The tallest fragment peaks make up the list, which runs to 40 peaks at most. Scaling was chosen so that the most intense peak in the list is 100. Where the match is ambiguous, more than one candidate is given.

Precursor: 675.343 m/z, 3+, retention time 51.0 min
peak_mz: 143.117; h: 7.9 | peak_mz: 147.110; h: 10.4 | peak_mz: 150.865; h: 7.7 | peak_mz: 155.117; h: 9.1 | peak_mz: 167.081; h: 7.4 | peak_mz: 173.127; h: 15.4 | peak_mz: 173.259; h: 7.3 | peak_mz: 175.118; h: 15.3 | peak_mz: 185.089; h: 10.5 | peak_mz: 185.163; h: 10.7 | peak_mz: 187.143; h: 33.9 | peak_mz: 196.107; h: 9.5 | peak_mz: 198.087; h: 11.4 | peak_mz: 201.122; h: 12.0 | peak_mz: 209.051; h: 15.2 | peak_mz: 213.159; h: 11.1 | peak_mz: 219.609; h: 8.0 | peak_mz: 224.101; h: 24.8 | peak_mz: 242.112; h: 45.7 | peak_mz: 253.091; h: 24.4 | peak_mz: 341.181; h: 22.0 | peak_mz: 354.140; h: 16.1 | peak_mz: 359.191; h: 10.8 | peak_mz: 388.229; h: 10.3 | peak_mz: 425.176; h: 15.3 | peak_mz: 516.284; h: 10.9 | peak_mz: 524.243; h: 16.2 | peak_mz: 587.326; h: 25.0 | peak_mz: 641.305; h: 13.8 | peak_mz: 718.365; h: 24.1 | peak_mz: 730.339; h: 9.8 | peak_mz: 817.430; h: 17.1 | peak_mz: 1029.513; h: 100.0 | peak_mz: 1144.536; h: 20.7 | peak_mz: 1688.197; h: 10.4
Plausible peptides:
  GTTVIVATHDPDVMAQVNR, probability 0.99
PTMs: none
Theoretical neutral mass: 2023.0157 Da
Matched intensity: 68%
Bonds covered: 10 of 18
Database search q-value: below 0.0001
Protein: Cell division ATP-binding protein FtsE (ftsE, A0A0K2GG77)
Location: 189-207
Stretches of unproven order: G1-V4, I5-T8, P11-D12, V17-N18
Fragment assignments: 175.118: y1 | 388.229: y3 | 516.284: y4 | 587.326: y5 | 718.365: y6 | 817.430: y7 | 1029.513: y9 | 1144.536: y10 | 641.305: y11²⁺ | 359.191: b4 | 242.112: b3-H2O | 341.181: b4-H2O | 173.127: int(TV-CO) | 185.163: int(VI-CO) | 201.122: int(TV) | 213.159: int(VI) | 253.091: int(HD) | 354.140: int(THD) | 425.176: int(ATHD)

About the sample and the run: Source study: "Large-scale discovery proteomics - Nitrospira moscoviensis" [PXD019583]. The sample was obtained from Nitrospira moscoviensis. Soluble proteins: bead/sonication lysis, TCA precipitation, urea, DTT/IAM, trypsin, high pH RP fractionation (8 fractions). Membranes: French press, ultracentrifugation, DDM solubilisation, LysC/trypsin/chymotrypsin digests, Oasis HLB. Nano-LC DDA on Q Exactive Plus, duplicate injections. The protease used was trypsin.